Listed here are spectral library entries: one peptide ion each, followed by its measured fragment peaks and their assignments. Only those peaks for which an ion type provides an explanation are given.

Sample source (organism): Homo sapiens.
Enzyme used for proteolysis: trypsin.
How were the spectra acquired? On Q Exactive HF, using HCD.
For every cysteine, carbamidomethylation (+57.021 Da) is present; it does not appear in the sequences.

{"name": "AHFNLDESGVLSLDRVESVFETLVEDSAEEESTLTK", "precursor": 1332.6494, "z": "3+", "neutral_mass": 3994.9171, "mz": [356.173,470.214,549.326,555.308,583.299,678.366,698.325,807.410,827.366,914.399,936.449,941.974,1007.488,1026.014,1035.017,1070.493,1094.523,1108.565,1173.084,1183.578,1209.554,1214.603,1215.095,1223.607,1249.617,1271.142,1271.635,1280.149,1320.651,1326.977,1329.681,1338.593,1437.662,1451.711,1463.727,1498.724,1541.778,1550.756,1585.289,1585.790,1641.311,1649.811,1651.773,1707.323,1707.830,1763.855,1780.847,1820.886,1821.388,1885.917,1894.410,1894.922,1927.911], "abundance": [5698,2644,2251,1284,3316,1711,3230,1708,2270,1354,1705,1278,1932,1646,2184,2416,5595,1636,2982,1896,4357,1970,3311,2437,1754,2127,4393,2802,1493,4248,3350,7773,6944,1472,1404,1189,1459,2400,1662,3533,1436,2283,3472,2465,5970,1721,1629,2237,5820,1687,3213,9999,2419], "ion": ["b3","b4","y5","a5","b5","y6","b6","y7","b7","b8","y8","b17++","y9","b19-H2O++","b19++","b10","y10","b20++","b21++","b11","y11","b22-H2O++","b22-NH3++","b22++","y22++","b23-H2O++","b23-NH3++","b23++","b24-H2O++","parent-NH3+++","b24++","y12","y13","b26++","y26++","b14","y28++","y14","y29++","y29++ M+1","y30-NH3++","y30++","y15","y31++","y31++ M+1","y32++","y16","y33++","y33++ M+1","y34-NH3++","y34++","y34++ M+1","y17"]}
Probability: 99%

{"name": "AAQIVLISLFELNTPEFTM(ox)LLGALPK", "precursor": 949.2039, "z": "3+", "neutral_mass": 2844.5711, "mz": [200.104,201.123,213.160,226.155,227.103,242.150,244.166,271.140,277.120,284.198,348.194,356.231,357.251,384.225,390.203,455.299,477.237,483.294,485.309,579.355,596.377,666.865,709.461,717.395,735.344,765.410,778.482,796.494,858.517,891.571,959.559,1106.632,1235.674,1268.727,1332.725,1433.768,1529.809,1530.796,1547.813,1660.895], "abundance": [669,731,1579,934,934,721,6518,6264,1413,2121,640,1086,2104,4179,1163,847,1236,3940,2754,806,5068,3249,2363,751,692,748,1752,891,752,954,1543,1795,654,3903,9999,1889,1383,1473,1968,680], "ion": ["int. AQ","int. IS","int. IV","y2-H2O","int. PE","int. QI","y2","b3","int. FE","int. LLG","int. SLF","a4","y3","b4","int. LFE","a5","int. SLFE","b5","y5","b6-NH3","b6","y12++","b7","y13++","int. PEFTM(ox)L","y14-H2O++","b8-H2O","b8","y8","b9-H2O","y9","y10","y11","y12-CH4SO","y12","y13","y14-H2O","y14-NH3","y14","y15"]}
Probability: 99%

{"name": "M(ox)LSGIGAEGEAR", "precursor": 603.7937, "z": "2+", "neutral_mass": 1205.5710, "mz": [84.045,86.097,102.055,104.053,143.118,171.113,175.119,197.129,228.135,233.132,246.157,261.127,348.159,405.178,432.221,561.262,571.794,632.296,689.322,802.408,859.427,946.459,1059.538], "abundance": [2330,7795,1530,1155,1430,960,4289,1525,1703,8657,1892,5311,1260,1070,1522,1066,965,1131,8366,1161,5967,9999,1052], "ion": ["imm E-H2O","imm L/I","imm E","imm M","int. GI-CO","int. GI","y1","b2-CH4SO","int. GIG","a2","y2","b2","b3","b4","y4","y5","parent-CH4SO++","y6","y7","y8","y9","y10","y11"]}
Probability: 99%